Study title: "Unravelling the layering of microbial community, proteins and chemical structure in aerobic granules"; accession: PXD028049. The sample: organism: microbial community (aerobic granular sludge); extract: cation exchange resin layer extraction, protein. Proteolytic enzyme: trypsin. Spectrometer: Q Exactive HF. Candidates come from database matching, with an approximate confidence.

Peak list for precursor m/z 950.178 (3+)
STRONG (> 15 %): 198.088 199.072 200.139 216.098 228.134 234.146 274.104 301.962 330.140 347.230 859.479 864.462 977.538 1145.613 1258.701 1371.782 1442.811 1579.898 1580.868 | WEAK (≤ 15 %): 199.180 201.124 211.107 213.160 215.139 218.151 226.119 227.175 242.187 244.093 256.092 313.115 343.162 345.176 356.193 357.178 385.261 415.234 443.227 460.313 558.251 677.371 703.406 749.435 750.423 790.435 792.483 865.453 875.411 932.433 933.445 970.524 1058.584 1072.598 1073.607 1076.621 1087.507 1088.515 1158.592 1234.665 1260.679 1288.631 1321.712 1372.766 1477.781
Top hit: SQNLDATAINQIHALISAQGVNEIISK - 0.99
Mods: none
Chemical formula: C122H206N36O42
Calculated mass: 2847.5090 Da
Bond coverage: 15 of 26
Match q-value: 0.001
Residues whose order the peaks leave open: S1-Q2, A6-I12, A18-Q19, G20-V21, N22-E23, S26-K27
Peak labels:
b2-H2O: 198.088
b2-NH3: 199.072
internal LI-CO: 199.180
internal NL-CO: 200.139
internal IS: 201.124
b2: 216.098
internal LI: 227.175
internal NL: 228.134
y2: 234.146
internal NE: 244.093
b3-NH3: 313.115
b3: 330.140
internal NLD: 343.162
y3: 347.230
internal QNL: 356.193
internal NEI: 357.178
b4: 443.227
y4: 460.313
b5: 558.251
y6: 703.406
y15 2+: 790.435
y8: 859.479
y9-NH3: 970.524
y10: 1058.584
y11: 1145.613
y12: 1258.701
y13: 1371.782
y14: 1442.811
y15: 1579.898